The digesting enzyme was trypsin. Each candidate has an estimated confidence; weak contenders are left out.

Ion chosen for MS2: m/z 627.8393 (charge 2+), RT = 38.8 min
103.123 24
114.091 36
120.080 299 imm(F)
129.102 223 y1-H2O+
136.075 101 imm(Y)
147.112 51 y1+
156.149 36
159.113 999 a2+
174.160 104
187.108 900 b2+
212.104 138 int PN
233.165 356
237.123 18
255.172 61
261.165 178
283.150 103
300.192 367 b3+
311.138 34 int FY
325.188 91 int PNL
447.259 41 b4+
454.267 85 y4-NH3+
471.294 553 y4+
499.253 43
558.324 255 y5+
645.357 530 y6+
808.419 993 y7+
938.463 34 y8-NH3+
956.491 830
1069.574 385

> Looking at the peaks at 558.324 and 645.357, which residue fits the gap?
The peaks are 87.033 apart, matching serine (S) with residue mass 87.032.

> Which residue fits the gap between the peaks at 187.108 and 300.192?
The difference is 113.084, which corresponds to leucine or isoleucine (L/I), residue mass 113.084.

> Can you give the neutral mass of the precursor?
Multiplying (m/z − 1.00728) by 2 gives a neutral mass of 1253.664 Da.

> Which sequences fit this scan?
SVLFYSSPNLK
Conf.: 99%

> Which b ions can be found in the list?
b2, b3 and b4.